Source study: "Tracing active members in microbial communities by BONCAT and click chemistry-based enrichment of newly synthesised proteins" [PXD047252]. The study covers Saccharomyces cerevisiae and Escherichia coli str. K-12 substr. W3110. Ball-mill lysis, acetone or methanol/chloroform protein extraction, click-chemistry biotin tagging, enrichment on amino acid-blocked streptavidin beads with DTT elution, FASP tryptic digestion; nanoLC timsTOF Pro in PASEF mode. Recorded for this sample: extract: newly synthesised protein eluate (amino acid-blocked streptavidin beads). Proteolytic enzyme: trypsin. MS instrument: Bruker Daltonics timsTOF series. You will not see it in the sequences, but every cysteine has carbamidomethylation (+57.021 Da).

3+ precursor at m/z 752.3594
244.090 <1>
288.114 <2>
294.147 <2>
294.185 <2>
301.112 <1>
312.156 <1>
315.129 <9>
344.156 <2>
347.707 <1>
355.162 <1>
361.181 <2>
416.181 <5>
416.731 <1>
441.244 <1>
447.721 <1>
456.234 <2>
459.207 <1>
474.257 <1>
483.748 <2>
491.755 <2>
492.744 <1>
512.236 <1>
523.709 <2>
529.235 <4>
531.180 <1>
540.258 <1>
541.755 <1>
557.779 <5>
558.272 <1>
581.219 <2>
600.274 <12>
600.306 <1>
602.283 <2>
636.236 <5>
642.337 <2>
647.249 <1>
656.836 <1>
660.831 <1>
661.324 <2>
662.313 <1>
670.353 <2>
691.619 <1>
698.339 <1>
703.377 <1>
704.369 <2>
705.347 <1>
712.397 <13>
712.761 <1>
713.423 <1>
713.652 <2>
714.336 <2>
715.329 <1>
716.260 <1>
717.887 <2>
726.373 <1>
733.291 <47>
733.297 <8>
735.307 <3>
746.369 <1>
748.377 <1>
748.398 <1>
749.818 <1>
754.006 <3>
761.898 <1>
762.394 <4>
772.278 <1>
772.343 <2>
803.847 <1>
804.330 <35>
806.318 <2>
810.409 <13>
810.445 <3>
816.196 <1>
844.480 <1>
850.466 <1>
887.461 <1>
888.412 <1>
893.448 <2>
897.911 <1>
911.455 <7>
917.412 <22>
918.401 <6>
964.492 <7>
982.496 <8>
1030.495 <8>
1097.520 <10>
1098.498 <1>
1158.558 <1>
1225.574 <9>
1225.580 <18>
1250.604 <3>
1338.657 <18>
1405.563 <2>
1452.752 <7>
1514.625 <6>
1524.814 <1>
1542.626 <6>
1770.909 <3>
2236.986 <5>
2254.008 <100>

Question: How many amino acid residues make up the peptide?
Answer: The peptide is 20 residues long.

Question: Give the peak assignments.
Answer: 361.181 is y3 +GER, 636.236 is y5 +CD, 733.291 is y6 +P, 804.330 is y7 +A, 917.412 is y8 +L, 459.207 is y8++, 1030.495 is y9 +L, 1158.558 is y10 +Q, 529.235 is b4, 600.274 is b5 +A, 810.409 is b7 +PI, 911.455 is b8 +T, 456.234 is b8++, 982.496 is b9 +A, 491.755 is b9++, 1097.520 is b10 +D, 1225.580 is b11 +Q, 1338.657 is b12 +L, 726.373 is b13++ +L, 761.898 is b14++ +A, 344.156 is y3-NH3, 716.260 is y6-NH3, 714.336 is y13-H2O++, 893.448 is b8-H2O, 447.721 is b8-NH3++, 964.492 is b9-H2O, 540.258 is b10-H2O++, 660.831 is b12-H2O++, 661.324 is b12-NH3++, 746.369 is precursor-H2O+++, 244.090 is internal QD, 315.129 is internal QDA

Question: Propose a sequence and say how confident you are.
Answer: REQDAPITADQLLAPCDGER (high, 99%)

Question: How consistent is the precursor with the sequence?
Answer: The computed m/z is 752.3622; the error is therefore -3.7 ppm.

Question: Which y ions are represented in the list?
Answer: y3, y5, y6, y7, y8, y9 and y10.

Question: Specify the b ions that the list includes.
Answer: b4, b5, b7, b8, b9, b10, b11, b12, b13 and b14.